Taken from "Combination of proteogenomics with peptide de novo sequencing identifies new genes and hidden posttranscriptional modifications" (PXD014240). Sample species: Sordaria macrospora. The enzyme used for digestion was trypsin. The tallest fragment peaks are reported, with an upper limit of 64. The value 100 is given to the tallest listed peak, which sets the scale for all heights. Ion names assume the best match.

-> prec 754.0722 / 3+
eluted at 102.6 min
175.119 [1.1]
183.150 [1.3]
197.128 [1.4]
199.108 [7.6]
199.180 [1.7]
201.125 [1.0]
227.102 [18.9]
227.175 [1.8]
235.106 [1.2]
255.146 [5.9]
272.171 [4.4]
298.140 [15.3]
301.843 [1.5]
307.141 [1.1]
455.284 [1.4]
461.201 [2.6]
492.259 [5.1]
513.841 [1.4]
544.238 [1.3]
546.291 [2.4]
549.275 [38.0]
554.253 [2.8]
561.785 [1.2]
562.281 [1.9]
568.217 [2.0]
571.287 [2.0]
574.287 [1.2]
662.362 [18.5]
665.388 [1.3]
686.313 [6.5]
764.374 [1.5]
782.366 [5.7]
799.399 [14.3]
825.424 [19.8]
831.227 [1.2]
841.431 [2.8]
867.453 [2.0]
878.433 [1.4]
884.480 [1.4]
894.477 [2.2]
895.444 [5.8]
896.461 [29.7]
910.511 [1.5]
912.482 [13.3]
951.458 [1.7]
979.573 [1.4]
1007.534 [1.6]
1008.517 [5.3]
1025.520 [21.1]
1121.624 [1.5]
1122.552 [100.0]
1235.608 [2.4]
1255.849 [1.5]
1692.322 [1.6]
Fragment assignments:
y1 175.12
y2 272.17
y4 492.26
y5 549.28
y6 662.36
y7 825.42
y8 896.46
y9 1025.52
y10 1122.55
y10^2+ 561.79
b6 571.29
b7 686.31
b8 799.40
b9 912.48
y2-NH3 255.15
b6-NH3 554.25
b8-NH3 782.37
b9-H2O 894.48
b9-NH3 895.44
b10-H2O 1007.53
b10-NH3 1008.52
b11-NH3 1121.62
a9 884.48
int(PE-CO) 199.11
int(IL-CO) 199.18
int(PE) 227.10
int(IL) 227.18
int(AY) 235.11
int(PEA) 298.14
int(IDIL) 455.28
int(PEAY) 461.20
int(PEAYL) 574.29
Hits:
1. AASNNIDILLLPEAYLGGYPR | 99%
Modifications: none; Theoretical neutral mass: 2259.1899 Da; Precursor mass error: +2.1 ppm; Bond coverage: 13 of 20; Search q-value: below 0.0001; Protein: CN hydrolase domain-containing protein (SMACR_04139, A0A8S8ZP07); Species: Sordaria macrospora; Precursor neutral mass: 2259.195 Da